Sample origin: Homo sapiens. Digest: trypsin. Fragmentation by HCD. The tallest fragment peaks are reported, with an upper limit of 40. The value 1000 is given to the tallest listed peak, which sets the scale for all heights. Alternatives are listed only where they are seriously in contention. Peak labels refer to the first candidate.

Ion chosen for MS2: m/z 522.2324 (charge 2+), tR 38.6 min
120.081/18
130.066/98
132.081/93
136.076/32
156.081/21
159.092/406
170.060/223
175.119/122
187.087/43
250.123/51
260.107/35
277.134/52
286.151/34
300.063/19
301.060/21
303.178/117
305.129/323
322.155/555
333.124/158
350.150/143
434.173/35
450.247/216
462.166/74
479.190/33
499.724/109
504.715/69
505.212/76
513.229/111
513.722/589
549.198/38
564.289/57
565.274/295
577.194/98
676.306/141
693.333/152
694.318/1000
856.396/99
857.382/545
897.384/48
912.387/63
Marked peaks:
| m/z | ion |
|---|---|
| 175.119 | y1 +R |
| 303.178 | y2 +Q |
| 450.247 | y3 +F |
| 565.274 | y4 +N(deam) |
| 694.318 | y5 +E |
| 857.382 | y6 +Y |
| 350.150 | b2 +WY |
| 479.190 | b3 +E |
| 286.151 | y2-NH3 |
| 676.306 | y5-H2O |
| 577.194 | b4-NH3 |
| 322.155 | a2 |
| 513.229 | p-H2O^2 |
| 513.722 | p-NH3^2 |
| 120.081 | immonium F |
| 136.076 | immonium Y |
| 159.092 | immonium W |
ID: WYEN(deam)FQR
Match confidence: 99%
Mods: deamidation on N4; Elemental formula: C49H62N12O14; Calculated monoisotopic mass: 1042.4508 Da; Precursor error: -0.6 ppm; Bond coverage: 6 of 6; Protein: Protein Hikeshi (HIKESHI, Q53FT3); Position in protein: 180-186; Organism: Homo sapiens; Residues whose order the peaks leave open: none